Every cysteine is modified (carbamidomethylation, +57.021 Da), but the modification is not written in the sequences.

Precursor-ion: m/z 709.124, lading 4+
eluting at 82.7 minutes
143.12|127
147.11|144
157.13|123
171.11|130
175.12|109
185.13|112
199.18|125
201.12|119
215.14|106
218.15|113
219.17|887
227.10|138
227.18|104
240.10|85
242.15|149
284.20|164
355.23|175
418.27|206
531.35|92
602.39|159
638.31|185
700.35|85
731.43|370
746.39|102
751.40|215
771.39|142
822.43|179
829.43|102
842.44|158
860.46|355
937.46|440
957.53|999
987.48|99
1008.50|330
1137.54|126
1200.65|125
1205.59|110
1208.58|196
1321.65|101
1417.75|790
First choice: LGLALNFSVFHYEIANSPEEAISLAK 90%
Modified residues: none
Formula: C131H201N31O39
Calculated monoisotopic mass: 2832.4698 Da
Intensity explained: 41%
Protein's organism: Homo sapiens
Matched peaks:
143.12	a2
147.11	y1
171.11	b2
201.12	y2-NH3
218.15	y2
242.15	internal GLA
284.20	b3
355.23	b4
418.27	y4
531.35	y5
602.39	y6
731.43	y7
746.39	b13++
829.43	b15-H2O++
860.46	y8
957.53	y9

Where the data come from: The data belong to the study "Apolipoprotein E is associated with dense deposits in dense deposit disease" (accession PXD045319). The sample was obtained from Homo sapiens. Sample conditions: material: laser-microdissected glomeruli (FFPE kidney biopsy); clinical group: dense deposit disease. The protease used was trypsin.